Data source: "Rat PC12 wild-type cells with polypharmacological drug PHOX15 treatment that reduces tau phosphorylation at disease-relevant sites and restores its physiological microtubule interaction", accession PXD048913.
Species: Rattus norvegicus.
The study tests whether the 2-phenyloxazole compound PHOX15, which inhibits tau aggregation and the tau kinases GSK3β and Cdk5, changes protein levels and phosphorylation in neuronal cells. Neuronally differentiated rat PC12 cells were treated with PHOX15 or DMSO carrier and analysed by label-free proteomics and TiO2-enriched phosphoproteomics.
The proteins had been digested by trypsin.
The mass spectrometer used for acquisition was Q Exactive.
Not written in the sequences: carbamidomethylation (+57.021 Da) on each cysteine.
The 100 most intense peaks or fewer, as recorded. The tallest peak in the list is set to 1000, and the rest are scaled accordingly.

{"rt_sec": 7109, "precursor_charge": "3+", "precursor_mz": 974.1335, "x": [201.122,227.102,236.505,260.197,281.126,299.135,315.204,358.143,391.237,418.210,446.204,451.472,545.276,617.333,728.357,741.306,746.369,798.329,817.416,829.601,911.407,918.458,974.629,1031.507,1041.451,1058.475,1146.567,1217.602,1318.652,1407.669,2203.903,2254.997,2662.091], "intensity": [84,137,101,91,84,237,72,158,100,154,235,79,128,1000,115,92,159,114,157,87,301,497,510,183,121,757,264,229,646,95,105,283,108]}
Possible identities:
#1 GETHQGMGLFPSNFVTADLTAEPEMIK (99%)
Modified residues: none
Elemental formula: C128H198N32O42S2
Monoisotopic mass: 2919.3783 Da
Backbone bonds with an ion: 13 of 26
From protein: RCG55706 (Stam, A0A0G2K9W6)
Position in protein: 250-276
Precursor neutral mass: 2919.379 Da
Stretches of unproven order: G1-M7, P11-V15, D18-L19, P23-E24, I26-K27
Annotated peaks: internal VT = 201.122 | internal EP = 227.102 | y2 = 260.197 | internal PSN-H2O = 281.126 | internal PSN = 299.135 | internal PEM = 358.143 | y3 = 391.237 | internal FPSN = 446.204 | internal PSNFV = 545.276 | y5 = 617.333 | y6-H2O = 728.357 | b7 = 741.306 | y6 = 746.369 | b8 = 798.329 | y7 = 817.416 | b9 = 911.407 | y8 = 918.458 | b10-NH3 = 1041.451 | b10 = 1058.475 | y10 = 1146.567 | y11 = 1217.602 | y12 = 1318.652